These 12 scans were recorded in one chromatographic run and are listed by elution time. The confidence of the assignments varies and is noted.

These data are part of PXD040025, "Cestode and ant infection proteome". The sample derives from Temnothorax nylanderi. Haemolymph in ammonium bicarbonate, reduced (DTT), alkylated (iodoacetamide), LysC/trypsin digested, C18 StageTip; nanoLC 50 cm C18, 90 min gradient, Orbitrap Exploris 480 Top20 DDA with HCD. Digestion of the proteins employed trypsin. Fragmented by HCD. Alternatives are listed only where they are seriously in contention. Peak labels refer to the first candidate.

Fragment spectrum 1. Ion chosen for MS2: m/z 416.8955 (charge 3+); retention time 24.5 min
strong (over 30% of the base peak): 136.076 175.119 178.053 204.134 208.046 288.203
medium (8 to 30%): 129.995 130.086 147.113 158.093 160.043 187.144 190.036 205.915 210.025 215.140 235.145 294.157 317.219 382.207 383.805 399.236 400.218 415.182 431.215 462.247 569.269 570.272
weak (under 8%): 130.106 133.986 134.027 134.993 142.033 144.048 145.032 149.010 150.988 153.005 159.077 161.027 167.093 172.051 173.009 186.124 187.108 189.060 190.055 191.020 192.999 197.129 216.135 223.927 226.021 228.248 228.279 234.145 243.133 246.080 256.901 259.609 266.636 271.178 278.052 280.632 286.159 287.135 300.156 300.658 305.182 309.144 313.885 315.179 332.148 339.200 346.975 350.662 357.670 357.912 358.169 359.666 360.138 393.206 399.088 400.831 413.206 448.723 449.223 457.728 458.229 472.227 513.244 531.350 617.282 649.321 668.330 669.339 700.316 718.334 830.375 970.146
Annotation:
147.113,y_1 +K
204.134,y_2 +G
317.219,y_3 +I
531.350,y_5 +LT
294.157,b_2 +VH[+57.0215]
431.215,b_3 +H
280.632,b_4^2 +E
617.282,b_5 +G
309.144,b_5^2
718.334,b_6 +T
359.666,b_6^2
130.086,y_1-NH3
186.124,y_2-H2O
187.108,y_2-NH3
413.206,b_3-H2O
700.316,b_6-H2O
350.662,b_6-H2O^2
457.728,b_8-H2O^2
Candidates: {"VH[+57.0215]HEGTLTIGK": 0.45, "[+57.0215]-VHHEGTLTIGK": 0.25}
Localization is not certain.

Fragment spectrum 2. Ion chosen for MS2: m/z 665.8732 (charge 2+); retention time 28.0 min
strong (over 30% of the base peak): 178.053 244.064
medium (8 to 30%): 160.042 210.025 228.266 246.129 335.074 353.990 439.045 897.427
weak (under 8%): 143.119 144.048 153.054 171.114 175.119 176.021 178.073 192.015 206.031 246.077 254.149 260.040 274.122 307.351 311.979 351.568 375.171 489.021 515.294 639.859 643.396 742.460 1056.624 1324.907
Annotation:
515.294,y_4
643.396,y_5 +K
742.460,y_6 +V
1056.624,y_9 +TNV
274.122,b_2 +C[+57.0215]I
375.171,b_3 +T
246.129,a_2
Candidates: {"C[+57.0215]ITNVVKPDRK picked at isotope +1": 0.90}

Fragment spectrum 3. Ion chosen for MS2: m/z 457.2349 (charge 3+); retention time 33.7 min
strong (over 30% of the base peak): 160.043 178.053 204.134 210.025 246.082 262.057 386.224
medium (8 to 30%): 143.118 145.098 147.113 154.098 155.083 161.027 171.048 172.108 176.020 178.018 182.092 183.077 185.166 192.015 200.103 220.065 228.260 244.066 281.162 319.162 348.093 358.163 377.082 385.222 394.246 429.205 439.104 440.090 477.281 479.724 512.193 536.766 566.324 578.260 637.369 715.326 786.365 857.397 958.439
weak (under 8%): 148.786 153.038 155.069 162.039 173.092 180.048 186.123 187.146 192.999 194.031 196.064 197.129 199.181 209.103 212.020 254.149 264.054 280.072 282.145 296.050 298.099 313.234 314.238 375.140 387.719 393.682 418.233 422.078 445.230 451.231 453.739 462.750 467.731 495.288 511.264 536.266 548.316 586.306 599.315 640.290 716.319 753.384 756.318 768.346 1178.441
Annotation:
147.113,y_1 +K
204.134,y_2 +G
319.162,y_3 +N[+0.9840]
418.233,y_4 +V
578.260,y_5 +C[+57.0215]
715.326,y_6 +H
358.163,y_6^2
786.365,y_7 +A
393.682,y_7^2
857.397,y_8 +A
429.205,y_8^2
958.439,y_9 +T
479.724,y_9^2
536.266,y_10^2 +L
200.103,b_2 +QA
186.123,y_2-H2O
182.092,b_2-H2O
183.077,b_2-NH3
281.162,b_3-H2O
282.145,b_3-NH3
394.246,b_4-H2O
495.288,b_5-H2O
566.324,b_6-H2O
637.369,b_7-H2O
387.719,b_8-H2O^2
467.731,b_9-H2O^2
172.108,a_2
451.231,precursor-H2O^3
512.193,HC[+57.0215]VN[+0.9840] internal
536.766,y_10^2 13C
Candidates: {"QAVLTAAHC[+57.0215]VN[+0.9840]GK": 0.99}

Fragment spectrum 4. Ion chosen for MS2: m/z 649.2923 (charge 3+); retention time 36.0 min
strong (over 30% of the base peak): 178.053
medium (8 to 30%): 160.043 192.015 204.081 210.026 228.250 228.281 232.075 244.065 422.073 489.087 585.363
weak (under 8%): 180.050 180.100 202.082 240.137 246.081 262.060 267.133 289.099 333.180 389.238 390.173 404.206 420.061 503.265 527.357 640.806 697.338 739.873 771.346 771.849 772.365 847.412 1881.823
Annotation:
333.180,y_3 +GEK
404.206,y_4 +A
847.412,y_8
232.075,b_2 +C[+57.0215]A
289.099,b_3 +G
204.081,a_2
Candidates: {"C[+57.0215]AGNPGHGSIM[+15.9949]LDNTAGEK picked at isotope +1": 0.75, "C[+57.0215]AGNP[+15.9949]GHGSIMLDNTAGEK picked at isotope +1": 0.05}
Localization is not certain.

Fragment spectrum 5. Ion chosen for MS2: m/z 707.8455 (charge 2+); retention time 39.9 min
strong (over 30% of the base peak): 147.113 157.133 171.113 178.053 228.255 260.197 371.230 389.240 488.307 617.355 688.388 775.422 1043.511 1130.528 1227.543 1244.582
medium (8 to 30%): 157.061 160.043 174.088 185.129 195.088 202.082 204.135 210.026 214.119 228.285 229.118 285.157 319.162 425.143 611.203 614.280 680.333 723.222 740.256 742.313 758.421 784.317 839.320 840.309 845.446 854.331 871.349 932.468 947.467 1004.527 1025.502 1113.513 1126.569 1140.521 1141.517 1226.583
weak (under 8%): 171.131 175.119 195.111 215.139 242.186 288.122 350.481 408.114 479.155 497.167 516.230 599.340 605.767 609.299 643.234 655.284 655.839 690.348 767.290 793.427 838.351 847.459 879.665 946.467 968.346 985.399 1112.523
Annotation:
147.113,y_1 +K
260.197,y_2 +L
389.240,y_3 +E
488.307,y_4 +V
617.355,y_5 +E
688.388,y_6 +A
775.422,y_7 +S
1043.511,y_10 +D[-18.0106]GN
1130.528,y_11 +S
1244.582,y_12 +N
171.113,b_2 +AV
285.157,b_3 +N
242.186,y_2-H2O
371.230,y_3-H2O
599.340,y_5-H2O
1025.502,y_10-H2O
1112.523,y_11-H2O
1113.513,y_11-NH3
1227.543,y_12-NH3
614.280,y_12-NH3^2
174.088,NS-CO internal
202.082,NS internal
214.119,VN internal
229.118,EV internal
288.122,SAE internal
Candidates: {"AVNSD[-18.0106]GNSAEVELK": 0.85}

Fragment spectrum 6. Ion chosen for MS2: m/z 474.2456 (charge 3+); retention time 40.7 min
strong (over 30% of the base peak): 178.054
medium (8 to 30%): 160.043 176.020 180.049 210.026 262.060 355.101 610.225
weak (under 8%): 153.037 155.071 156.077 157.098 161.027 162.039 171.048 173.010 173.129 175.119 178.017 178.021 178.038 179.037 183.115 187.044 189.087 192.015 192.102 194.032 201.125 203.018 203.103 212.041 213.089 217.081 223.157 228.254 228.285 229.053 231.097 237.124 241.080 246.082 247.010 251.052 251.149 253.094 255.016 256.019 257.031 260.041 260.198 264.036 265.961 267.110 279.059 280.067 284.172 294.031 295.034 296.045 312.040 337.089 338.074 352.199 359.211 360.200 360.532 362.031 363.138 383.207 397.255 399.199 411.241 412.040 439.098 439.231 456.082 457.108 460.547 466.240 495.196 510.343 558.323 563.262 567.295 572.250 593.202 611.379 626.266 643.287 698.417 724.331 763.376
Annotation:
260.198,y_2 +LK
397.255,y_3 +H
510.343,y_4 +I
611.379,y_5 +T
698.417,y_6 +S
267.110,b_2 +HE
495.196,b_4 +NN
610.225,b_5 +D
363.138,b_3-H2O
593.202,b_5-NH3
Candidates: {"HENNDLSTIHLK": 0.90}

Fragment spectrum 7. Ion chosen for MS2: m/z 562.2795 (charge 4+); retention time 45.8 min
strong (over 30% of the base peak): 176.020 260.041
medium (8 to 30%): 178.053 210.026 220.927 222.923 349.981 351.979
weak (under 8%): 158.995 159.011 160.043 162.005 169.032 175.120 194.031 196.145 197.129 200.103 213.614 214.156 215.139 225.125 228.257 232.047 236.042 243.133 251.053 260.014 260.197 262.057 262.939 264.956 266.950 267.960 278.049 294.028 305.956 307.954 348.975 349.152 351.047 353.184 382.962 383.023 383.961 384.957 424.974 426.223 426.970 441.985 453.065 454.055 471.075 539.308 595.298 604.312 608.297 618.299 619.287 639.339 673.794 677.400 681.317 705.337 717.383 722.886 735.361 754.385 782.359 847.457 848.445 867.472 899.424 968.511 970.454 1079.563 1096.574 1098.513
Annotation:
175.120,y_1 +R
426.223,y_3 +HN
213.614,y_3^2
539.308,y_4 +L
899.424,y_7 +NMD
970.454,y_8 +A
1098.513,y_9 +Q
618.299,y_10^2 +H
782.359,y_13^2 +EAQ
225.125,b_2-NH3
353.184,b_3-NH3
214.156,a_2
Candidates: {"QIQAQIEAQHQANMDLHNR picked at isotope +1": 0.85}

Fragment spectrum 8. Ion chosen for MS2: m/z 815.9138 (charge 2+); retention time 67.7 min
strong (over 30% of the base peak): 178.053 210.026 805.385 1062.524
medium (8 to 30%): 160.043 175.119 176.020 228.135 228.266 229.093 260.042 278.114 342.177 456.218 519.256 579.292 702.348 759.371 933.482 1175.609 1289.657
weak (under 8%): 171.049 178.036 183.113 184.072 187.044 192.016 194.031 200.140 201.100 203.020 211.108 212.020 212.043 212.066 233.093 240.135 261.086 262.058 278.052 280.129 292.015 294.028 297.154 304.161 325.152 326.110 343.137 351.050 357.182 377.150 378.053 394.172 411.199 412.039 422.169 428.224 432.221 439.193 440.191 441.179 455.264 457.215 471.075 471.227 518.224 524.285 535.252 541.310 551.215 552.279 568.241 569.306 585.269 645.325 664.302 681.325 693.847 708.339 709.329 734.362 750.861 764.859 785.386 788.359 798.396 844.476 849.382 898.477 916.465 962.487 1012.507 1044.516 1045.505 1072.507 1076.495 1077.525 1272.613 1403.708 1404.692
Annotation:
175.119,y_1 +R
304.161,y_2 +E
432.221,y_3 +Q
579.292,y_4 +F
708.339,y_5 +E
805.385,y_6 +P
933.482,y_7 +K
1062.524,y_8 +E
1175.609,y_9 +I
1289.657,y_10 +N
645.325,y_10^2
1403.708,y_11 +N
702.348,y_11^2
759.371,y_12^2 +N
228.135,b_2 +LN
342.177,b_3 +N
456.218,b_4 +N
569.306,b_5 +I
788.359,y_6-NH3
916.465,y_7-NH3
1044.516,y_8-H2O
1045.505,y_8-NH3
1272.613,y_10-NH3
693.847,y_11-NH3^2
750.861,y_12-NH3^2
211.108,b_2-NH3
325.152,b_3-NH3
439.193,b_4-NH3
552.279,b_5-NH3
681.325,b_6-NH3
200.140,a_2
428.224,a_4
541.310,a_5
201.100,NN-CO internal
229.093,NN internal
343.137,NNN internal
Candidates: {"LNNNIEKPEFQER": 0.99}

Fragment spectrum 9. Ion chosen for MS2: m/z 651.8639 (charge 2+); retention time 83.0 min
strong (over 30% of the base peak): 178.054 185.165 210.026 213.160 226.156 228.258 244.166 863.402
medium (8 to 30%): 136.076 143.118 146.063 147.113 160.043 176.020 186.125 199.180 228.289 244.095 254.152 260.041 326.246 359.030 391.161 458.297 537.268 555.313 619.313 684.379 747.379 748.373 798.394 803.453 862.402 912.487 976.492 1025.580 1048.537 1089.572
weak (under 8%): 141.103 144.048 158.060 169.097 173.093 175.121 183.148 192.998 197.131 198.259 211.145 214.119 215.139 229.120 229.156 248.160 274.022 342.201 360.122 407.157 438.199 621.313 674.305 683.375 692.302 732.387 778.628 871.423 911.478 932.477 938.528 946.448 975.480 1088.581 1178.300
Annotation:
147.113,y_1 +K
619.313,y_5
747.379,y_7 +GA
862.402,y_8 +D
975.480,y_9 +I
1088.581,y_10 +L
213.160,b_2 +LV
326.246,b_3 +L
555.313,y_5-CH4SO
683.375,y_7-CH4SO
185.165,a_2
244.095,DGA internal
360.122,PDM[+15.9949] internal
684.379,y_7-CH4SO 13C
863.402,y_8 13C
Candidates: {"LVLIDGAPDM[+15.9949]LK picked at isotope +2": 0.98}

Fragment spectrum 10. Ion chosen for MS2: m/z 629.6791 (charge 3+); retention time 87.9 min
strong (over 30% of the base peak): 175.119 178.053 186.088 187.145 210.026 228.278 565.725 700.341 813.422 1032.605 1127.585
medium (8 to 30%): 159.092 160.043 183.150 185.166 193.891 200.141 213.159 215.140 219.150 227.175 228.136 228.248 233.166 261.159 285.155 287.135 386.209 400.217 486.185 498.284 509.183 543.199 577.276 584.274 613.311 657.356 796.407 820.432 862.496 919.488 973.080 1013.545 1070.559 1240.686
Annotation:
175.119,y_1 +R
498.284,y_4 +SHV
613.311,y_5 +D
700.341,y_6 +S
813.422,y_7 +L
1013.545,y_9 +SI
1070.559,y_10 +G
1127.585,y_11 +G
1240.686,y_12 +L
215.140,b_2 +LT
400.217,b_4 +GQ
796.407,y_7-NH3
187.145,a_2
228.136,LGG internal
285.155,GQV internal
287.135,TGQ internal
Candidates: {"LTGQVFLGGSILSDSHVR picked at isotope +1": 0.99}

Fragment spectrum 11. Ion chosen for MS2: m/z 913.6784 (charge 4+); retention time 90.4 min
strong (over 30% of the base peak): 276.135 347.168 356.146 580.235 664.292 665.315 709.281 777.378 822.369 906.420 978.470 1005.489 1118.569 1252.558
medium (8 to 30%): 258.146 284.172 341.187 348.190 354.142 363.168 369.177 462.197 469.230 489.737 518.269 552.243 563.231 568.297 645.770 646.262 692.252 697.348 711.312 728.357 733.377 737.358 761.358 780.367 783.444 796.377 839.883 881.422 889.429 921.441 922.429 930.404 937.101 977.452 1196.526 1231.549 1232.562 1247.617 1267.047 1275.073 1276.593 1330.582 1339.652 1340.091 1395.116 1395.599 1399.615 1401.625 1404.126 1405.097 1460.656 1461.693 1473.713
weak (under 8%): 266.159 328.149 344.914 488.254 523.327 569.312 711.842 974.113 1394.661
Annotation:
284.172,y_2 +HK
518.269,y_4 +SF
780.367,y_6 +DF
881.422,y_7 +T
978.470,y_8 +P
489.737,y_8^2
1252.558,y_11 +GGC[+57.0215]
1399.615,y_12 +F
1231.549,y_22^2
1275.073,y_23^2 +S
348.190,b_3 +SLF
733.377,b_7
1247.617,b_12
266.159,y_2-H2O
1330.582,y_24-H2O^2
1395.116,y_25-NH3^2
Candidates: {"SLFQSAVIQESGSTTHHEVDVFGGC[+57.0215]PTDFSFHK": 0.90}

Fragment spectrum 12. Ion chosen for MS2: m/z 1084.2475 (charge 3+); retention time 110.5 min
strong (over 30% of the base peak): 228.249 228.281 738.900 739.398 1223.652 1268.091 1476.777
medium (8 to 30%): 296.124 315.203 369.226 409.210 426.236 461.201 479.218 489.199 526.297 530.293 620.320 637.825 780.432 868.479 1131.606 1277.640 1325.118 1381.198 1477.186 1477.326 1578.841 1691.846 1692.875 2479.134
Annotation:
315.203,y_3 +PAK
530.293,y_5 +NT
780.432,y_7 +HI
1223.652,y_12
1476.777,y_15 +PGV
738.900,y_15^2
1691.846,y_17 +NT
426.236,b_4
868.479,b_8
296.124,b_3-NH3
409.210,b_4-NH3
739.398,y_15^2 13C
Candidates: {"QSPLVTELSLYDIVNTPGVGADLSHINTPAK picked at isotope +1": 0.85}